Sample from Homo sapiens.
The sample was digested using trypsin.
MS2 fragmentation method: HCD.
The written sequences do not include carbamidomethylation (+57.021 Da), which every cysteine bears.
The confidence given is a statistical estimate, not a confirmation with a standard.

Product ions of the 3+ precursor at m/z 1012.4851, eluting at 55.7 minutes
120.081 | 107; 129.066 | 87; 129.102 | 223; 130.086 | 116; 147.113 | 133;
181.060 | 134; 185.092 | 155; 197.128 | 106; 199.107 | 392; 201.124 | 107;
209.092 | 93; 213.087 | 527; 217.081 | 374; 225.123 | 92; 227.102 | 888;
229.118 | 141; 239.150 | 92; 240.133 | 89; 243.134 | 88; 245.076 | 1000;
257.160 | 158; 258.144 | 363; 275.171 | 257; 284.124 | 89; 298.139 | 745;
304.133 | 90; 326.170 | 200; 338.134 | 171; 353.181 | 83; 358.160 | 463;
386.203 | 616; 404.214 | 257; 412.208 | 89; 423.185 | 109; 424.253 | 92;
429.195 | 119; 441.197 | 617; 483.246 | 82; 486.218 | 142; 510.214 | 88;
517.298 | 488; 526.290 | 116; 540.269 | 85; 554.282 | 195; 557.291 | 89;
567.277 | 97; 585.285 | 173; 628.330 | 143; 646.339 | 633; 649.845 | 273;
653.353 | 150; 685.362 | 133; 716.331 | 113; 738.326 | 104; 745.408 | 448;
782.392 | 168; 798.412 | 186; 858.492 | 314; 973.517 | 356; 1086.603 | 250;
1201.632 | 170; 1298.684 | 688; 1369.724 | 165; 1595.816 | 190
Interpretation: DELAGVMIFSTM[Oxidation]EPEAPDLDLVEIEQK (confidence 80%); alternatively DELAGVM[Oxidation]IFSTMEPEAPDLDLVEIEQK (confidence 15%)
Protein match: Sorting nexin-9 (SNX9, Q9Y5X1); Residues: 372-398; Species: Homo sapiens
Matched peaks for the first candidate:
immonium F: 120.081
int AG: 129.066
y1-H2O: 129.102
y1-NH3: 130.086
y1: 147.113
int PD-CO: 185.092
int EP-CO: 199.107
int DL-CO: 201.124
int EP-H2O: 209.092
int PD: 213.087
a2: 217.081
int EL-H2O: 225.123
int EP: 227.102
int DL: 229.118
int EL: 243.134
b2: 245.076
y2-H2O: 257.160
y2-NH3: 258.144
y2: 275.171
int APD: 284.124
int PEA: 298.139
int PDL: 326.170
b3: 358.160
y3-H2O: 386.203
y3: 404.214
b4: 429.195
int PDLD: 441.197
b5: 486.218
y4: 517.298
int PDLDL: 554.282
a6: 557.291
b6-H2O: 567.277
b6: 585.285
y5-H2O: 628.330
y5: 646.339
y11++: 649.845
int PDLDLV: 653.353
y12++: 685.362
b7: 716.331
y6: 745.408
y14++: 798.412
y7: 858.492
y8: 973.517
y9: 1086.603
y10: 1201.632
y11: 1298.684
y12: 1369.724
y14: 1595.816